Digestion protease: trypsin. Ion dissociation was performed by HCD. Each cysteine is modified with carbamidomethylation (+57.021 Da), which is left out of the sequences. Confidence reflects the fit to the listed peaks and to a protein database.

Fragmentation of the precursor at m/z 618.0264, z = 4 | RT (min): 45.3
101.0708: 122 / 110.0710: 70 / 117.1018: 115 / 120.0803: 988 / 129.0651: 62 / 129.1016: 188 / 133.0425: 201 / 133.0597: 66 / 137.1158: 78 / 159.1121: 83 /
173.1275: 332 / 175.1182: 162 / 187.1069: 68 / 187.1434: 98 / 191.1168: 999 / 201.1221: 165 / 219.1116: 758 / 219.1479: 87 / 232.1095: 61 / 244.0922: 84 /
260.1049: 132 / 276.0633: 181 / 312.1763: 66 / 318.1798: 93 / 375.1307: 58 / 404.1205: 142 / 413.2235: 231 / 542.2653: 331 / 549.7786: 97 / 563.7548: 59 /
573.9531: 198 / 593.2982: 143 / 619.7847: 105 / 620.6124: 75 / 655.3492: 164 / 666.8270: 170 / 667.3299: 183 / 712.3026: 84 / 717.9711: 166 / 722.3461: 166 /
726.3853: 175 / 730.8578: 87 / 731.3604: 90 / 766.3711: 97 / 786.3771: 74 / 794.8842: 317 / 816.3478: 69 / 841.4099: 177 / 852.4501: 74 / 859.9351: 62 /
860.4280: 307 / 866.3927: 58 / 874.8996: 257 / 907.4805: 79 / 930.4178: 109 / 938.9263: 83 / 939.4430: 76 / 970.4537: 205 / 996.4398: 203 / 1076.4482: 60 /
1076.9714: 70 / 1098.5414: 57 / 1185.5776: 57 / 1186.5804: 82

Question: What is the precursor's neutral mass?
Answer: 2468.076 Da. Working: subtract the proton mass 1.00728 from the m/z, then multiply by 4.

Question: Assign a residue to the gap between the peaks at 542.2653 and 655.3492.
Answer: A residue mass of 113.0841, that of leucine or isoleucine (L/I), matches the observed gap of 113.0839.

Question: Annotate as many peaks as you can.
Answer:
175.12	y1
312.18	y2
413.22	y3
542.27	y4
655.35	y5
726.39	y6
841.41	y7
970.45	y8
1098.54	y9
549.78	y9++
1185.58	y10
593.30	y10++
666.83	y11++
730.86	y12++
766.37	y13++
794.88	y14++
874.90	y15++
938.93	y16++
996.44	y17++
1076.45	y18++
717.97	y18+++
219.11	b2
318.18	b3
722.35	y12-NH3++
786.38	y14-NH3++
866.39	y15-NH3++
930.42	y16-NH3++
191.12	a2
129.07	internal-GA
232.11	internal-VC-CO
244.09	internal-DQ
260.10	internal-VC
276.06	internal-CD
375.13	internal-VCD
404.12	internal-CDQ
101.07	imm. Q
110.07	imm. H
120.08	imm. F
133.04	imm. C(cam)
667.33	y11++ isotope
731.36	y12++ isotope
1186.58	y10 isotope

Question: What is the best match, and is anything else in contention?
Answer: AFVCDQCGAQFSKEDALETHR
Match probability: 99%

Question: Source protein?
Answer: Zinc finger and BTB domain-containing protein 16 (ZBTB16, Q05516), residues 460 to 480.